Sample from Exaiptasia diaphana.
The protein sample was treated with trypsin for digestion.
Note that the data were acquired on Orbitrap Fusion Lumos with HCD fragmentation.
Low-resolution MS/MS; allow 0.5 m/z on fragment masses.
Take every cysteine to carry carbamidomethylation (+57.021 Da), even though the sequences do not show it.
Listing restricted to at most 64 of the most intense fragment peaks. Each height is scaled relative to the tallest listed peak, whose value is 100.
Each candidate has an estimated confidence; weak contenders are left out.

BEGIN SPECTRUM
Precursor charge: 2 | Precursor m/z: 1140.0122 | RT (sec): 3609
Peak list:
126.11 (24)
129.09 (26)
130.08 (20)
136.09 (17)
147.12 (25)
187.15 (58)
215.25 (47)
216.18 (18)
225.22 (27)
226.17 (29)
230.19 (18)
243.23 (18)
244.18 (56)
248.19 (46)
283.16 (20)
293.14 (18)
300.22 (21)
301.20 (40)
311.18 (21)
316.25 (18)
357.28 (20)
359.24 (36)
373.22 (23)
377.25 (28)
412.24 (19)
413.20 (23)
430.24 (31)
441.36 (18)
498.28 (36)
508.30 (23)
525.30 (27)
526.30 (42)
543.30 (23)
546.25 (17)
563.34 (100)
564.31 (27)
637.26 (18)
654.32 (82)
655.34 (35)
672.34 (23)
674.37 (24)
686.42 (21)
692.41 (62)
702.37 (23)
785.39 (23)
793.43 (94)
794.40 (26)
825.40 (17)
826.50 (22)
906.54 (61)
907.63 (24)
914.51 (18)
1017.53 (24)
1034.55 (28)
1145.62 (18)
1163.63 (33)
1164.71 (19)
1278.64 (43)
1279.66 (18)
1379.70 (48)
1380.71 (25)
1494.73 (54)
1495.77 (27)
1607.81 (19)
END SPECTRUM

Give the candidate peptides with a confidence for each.
ELGENELDTDEQLTEWETK, firm

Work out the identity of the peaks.
147.12 is y1 | 248.19 is y2 | 377.25 is y3 | 563.34 is y4 | 692.41 is y5 | 793.43 is y6 | 906.54 is y7 | 1034.55 is y8 | 1163.63 is y9 | 1278.64 is y10 | 1379.70 is y11 | 1494.73 is y12 | 1607.81 is y13 | 243.23 is b2 | 300.22 is b3 | 543.30 is b5 | 672.34 is b6 | 785.39 is b7 | 129.09 is y1-H2O | 230.19 is y2-H2O | 359.24 is y3-H2O | 546.25 is y4-NH3 | 674.37 is y5-H2O | 1017.53 is y8-NH3 | 1145.62 is y9-H2O | 225.22 is b2-H2O | 226.17 is b2-NH3 | 283.16 is b3-NH3 | 412.24 is b4-NH3 | 525.30 is b5-H2O | 526.30 is b5-NH3 | 654.32 is b6-H2O | 215.25 is a2 | 564.31 is y4 isotope | 655.34 is b6-H2O isotope | 794.40 is y6 isotope | 907.63 is y7 isotope | 1164.71 is y9 isotope | 1279.66 is y10 isotope | 1380.71 is y11 isotope | 1495.77 is y12 isotope

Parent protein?
Tropomyosin (A0A913XTS2), residues 87 to 105.